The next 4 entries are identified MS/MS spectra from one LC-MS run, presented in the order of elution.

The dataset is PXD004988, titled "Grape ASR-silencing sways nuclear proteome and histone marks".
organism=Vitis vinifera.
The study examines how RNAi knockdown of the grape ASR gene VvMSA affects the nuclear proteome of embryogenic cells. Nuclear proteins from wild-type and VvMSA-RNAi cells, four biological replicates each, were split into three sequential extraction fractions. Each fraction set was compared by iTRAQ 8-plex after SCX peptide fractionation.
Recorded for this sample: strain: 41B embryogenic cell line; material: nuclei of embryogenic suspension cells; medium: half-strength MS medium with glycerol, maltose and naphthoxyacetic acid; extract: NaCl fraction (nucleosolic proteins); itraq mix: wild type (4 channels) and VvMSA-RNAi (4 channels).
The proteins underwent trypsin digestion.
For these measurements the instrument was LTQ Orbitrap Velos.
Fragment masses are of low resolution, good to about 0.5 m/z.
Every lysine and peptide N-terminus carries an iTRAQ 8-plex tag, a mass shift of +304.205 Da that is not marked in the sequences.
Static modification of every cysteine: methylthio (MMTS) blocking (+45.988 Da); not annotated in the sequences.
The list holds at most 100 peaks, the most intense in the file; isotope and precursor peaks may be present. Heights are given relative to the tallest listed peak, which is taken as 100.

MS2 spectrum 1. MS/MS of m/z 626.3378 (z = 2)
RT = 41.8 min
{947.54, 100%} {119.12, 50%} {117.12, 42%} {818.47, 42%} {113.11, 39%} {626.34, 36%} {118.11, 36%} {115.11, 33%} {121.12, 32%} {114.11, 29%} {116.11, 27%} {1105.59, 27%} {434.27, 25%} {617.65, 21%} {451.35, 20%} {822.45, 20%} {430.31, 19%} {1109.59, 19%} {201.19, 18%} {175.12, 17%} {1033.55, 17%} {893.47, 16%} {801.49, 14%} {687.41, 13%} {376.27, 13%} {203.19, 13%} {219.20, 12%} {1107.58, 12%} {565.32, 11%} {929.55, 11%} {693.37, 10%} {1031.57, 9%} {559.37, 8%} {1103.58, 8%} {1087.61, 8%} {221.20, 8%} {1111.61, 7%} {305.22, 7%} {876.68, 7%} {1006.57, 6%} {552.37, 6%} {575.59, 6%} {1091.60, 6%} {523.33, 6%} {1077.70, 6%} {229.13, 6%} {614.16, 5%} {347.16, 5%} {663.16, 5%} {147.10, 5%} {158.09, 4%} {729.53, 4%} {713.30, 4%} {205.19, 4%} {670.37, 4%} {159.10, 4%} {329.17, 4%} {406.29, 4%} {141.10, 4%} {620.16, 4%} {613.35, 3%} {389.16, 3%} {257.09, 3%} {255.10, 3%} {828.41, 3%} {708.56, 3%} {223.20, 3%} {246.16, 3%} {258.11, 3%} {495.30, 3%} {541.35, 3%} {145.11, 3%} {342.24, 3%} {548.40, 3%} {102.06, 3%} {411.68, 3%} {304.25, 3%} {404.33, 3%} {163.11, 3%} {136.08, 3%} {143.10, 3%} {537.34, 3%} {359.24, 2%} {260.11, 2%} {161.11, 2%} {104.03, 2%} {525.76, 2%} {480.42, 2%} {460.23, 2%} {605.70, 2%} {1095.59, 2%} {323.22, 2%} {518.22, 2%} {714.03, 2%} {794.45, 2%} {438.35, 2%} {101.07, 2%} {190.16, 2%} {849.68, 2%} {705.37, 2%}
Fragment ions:
* 104.03 = imm(M)
* 158.09 = y1-NH3
* 175.12 = y1
* 229.13 = y2-NH3
* 246.16 = y2
* 342.24 = y3-NH3
* 359.24 = y3
* 406.29 = a1
* 430.31 = y4
* 434.27 = b1
* 537.34 = a2
* 541.35 = y5-H2O
* 559.37 = y5
* 565.32 = b2
* 617.65 = prec-H2O(2+)
* 670.37 = y6-NH3
* 687.41 = y6
* 693.37 = b3
* 794.45 = a4
* 801.49 = y7-NH3
* 818.47 = y7
* 822.45 = b4
* 893.47 = b5
* 1006.57 = b6
* 1077.70 = b7
Candidate: EMQEALAR
Confidence in the match: confident, 99%
Elemental formula: C45[13C]7H90N15[15N]O17S; Precursor mass error: +1.2 ppm; Cleavages seen: 7 of 7; Residues the ladder does not order: none

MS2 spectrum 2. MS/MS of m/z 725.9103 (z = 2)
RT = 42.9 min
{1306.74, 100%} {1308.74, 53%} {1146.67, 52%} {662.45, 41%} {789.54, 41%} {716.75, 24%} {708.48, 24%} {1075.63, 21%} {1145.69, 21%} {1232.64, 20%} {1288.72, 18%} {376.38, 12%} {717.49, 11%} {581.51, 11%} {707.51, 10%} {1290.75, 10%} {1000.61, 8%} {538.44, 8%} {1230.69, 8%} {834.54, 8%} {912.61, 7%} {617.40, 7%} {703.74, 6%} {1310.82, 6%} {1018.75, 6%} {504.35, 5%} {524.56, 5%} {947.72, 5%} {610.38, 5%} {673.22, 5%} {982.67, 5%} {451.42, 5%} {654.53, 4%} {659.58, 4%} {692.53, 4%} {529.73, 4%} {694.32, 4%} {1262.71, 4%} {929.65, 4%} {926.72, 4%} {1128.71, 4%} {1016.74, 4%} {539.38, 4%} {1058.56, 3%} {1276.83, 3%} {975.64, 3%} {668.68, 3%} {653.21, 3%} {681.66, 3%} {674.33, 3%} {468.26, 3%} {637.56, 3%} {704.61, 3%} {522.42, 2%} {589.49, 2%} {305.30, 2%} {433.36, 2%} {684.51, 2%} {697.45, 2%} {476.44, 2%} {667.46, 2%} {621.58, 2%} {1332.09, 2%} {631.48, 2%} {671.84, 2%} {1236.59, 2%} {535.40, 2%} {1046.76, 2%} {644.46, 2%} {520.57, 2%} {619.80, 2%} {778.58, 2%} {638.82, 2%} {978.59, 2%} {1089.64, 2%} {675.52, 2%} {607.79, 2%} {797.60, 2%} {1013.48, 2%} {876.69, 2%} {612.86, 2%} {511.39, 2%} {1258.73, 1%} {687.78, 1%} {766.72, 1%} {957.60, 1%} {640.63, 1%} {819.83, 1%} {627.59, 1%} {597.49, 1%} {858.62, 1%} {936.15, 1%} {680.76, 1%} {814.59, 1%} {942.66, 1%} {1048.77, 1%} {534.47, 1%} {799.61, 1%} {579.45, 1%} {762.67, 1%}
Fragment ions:
* 376.38 = b1
* 433.36 = b2
* 504.35 = b3
* 538.44 = y11(2+)
* 589.49 = a4
* 617.40 = b4
* 662.45 = y6
* 716.75 = prec-H2O(2+)
* 789.54 = b6
* 834.54 = y8
* 929.65 = y9-H2O
* 975.64 = b8
* 1000.61 = y10-H2O
* 1018.75 = y10
* 1075.63 = y11
* 1276.83 = b11
Candidate: AGALGDSVTVTR
Confidence in the match: confident, 99%
Elemental formula: C54[13C]7H107N18[15N]O21; Precursor mass error: -2.3 ppm; Cleavages seen: 7 of 11; Residues the ladder does not order: G5-D6, S7-V8, T9-T11

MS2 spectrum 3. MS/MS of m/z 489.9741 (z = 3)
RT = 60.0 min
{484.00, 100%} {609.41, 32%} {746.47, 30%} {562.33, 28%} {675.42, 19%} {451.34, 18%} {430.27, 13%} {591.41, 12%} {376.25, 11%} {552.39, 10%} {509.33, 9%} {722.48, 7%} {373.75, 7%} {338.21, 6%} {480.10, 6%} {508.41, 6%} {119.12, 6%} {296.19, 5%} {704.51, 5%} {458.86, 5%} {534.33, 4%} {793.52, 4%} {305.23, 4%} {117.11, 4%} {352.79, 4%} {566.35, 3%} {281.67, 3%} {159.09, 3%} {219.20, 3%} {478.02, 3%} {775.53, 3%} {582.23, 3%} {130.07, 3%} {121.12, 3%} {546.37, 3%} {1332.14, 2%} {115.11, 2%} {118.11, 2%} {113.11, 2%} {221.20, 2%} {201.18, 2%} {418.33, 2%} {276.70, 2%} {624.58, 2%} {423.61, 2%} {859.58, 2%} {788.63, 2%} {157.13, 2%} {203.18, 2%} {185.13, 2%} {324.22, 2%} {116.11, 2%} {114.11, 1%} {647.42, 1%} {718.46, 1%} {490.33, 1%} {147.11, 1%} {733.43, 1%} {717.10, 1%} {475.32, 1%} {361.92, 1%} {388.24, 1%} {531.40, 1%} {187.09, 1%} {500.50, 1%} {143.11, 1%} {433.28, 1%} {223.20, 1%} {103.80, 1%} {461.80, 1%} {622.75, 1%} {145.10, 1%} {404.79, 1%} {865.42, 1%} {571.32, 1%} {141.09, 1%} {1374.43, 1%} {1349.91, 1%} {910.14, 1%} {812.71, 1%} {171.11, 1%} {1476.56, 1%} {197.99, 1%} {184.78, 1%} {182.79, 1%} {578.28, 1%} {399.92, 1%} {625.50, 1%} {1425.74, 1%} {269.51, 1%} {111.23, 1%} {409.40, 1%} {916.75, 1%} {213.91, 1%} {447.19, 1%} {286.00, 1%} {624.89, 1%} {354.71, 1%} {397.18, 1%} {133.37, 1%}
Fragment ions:
* 159.09 = imm(W)
* 276.70 = y2(2+)
* 305.23 = y3(2+)
* 338.21 = b3(2+)
* 352.79 = y4-H2O(2+)
* 373.75 = b4(2+)
* 376.25 = b1
* 430.27 = b5(2+)
* 451.34 = y1
* 458.86 = b6(2+)
* 484.00 = prec-H2O(3+)
* 509.33 = b7(2+)
* 552.39 = y2
* 562.33 = b2
* 591.41 = y3-H2O
* 609.41 = y3
* 675.42 = b3
* 704.51 = y4-H2O
* 722.48 = y4
* 746.47 = b4
* 775.53 = y5-H2O
* 793.52 = y5
Candidate: AWLALGTK
Confidence in the match: confident, 99%
Elemental formula: C55[13C]14H114N16[15N]2O16; Precursor mass error: -4.5 ppm; Cleavages seen: 7 of 7; Residues the ladder does not order: none

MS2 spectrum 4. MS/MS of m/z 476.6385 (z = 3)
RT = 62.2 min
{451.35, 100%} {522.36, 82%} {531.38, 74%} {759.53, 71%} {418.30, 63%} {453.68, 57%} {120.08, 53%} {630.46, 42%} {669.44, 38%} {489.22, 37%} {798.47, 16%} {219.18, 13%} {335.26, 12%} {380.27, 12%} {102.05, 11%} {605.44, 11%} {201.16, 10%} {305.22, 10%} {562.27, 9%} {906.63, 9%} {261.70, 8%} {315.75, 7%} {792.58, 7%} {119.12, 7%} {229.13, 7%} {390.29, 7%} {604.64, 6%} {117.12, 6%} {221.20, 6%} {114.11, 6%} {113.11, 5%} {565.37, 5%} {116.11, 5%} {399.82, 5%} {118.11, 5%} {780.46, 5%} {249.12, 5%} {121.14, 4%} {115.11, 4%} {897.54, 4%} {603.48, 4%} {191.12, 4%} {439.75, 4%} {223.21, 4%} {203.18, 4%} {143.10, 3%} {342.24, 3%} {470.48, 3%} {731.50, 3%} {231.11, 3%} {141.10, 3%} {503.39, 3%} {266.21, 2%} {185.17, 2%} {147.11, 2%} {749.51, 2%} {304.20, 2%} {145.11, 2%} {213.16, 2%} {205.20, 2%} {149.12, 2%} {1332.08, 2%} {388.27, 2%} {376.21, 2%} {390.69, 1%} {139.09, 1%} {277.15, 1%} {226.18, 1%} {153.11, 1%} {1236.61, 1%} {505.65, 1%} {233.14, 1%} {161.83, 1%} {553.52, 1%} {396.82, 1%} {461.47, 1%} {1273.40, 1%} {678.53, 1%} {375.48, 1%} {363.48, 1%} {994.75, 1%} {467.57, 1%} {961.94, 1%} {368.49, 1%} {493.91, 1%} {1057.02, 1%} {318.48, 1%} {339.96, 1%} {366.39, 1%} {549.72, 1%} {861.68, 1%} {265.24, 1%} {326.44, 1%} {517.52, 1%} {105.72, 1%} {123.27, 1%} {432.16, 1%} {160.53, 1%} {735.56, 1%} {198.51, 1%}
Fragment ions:
* 261.70 = y2(2+)
* 335.26 = y3(2+)
* 380.27 = b4(2+)
* 390.29 = a1
* 399.82 = y4(2+)
* 418.30 = b1
* 451.35 = y1
* 453.68 = b5(2+)
* 489.22 = b6(2+)
* 503.39 = a2
* 522.36 = y2
* 531.38 = b2
* 630.46 = b3
* 669.44 = y3
* 759.53 = b4
* 780.46 = y4-H2O
* 798.47 = y4
* 897.54 = y5
* 906.63 = b5
Candidate: IIVEFAK
Confidence in the match: confident, 99%
Elemental formula: C54[13C]14H114N14[15N]2O16; Precursor mass error: -5.1 ppm; Cleavages seen: 6 of 6; Residues the ladder does not order: none